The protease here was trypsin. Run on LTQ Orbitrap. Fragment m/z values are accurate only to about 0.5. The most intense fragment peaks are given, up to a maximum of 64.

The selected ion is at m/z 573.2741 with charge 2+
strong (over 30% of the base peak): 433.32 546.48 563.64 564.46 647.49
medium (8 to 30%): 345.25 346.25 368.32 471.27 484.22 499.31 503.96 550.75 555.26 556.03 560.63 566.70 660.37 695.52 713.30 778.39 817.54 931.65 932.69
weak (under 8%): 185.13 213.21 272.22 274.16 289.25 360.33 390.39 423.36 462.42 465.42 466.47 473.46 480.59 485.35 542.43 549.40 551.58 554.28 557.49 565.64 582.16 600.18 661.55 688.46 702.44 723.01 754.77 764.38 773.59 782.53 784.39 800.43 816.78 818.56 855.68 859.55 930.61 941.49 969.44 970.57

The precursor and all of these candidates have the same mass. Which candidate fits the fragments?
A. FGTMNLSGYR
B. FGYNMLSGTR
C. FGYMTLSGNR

FGYMTLSGNR, candidate C. Matching b and y ions: 4 for A, 5 for B and 13 for C.

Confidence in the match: very strong, 99%
Ion assignments:
| m/z | ion |
|---|---|
| 272.22 | y2-NH3 |
| 289.25 | y2 |
| 346.25 | y3 |
| 368.32 | b3 |
| 433.32 | y4 |
| 471.27 | a4 or y8++ |
| 499.31 | b4 |
| 546.48 | y5 |
| 564.46 | p-H2O++ |
| 647.49 | y6 |
| 695.52 | b6-H2O |
| 713.30 | b6 |
| 778.39 | y7 |
| 782.53 | b7-H2O |
| 800.43 | b7 |
| 941.49 | y8 |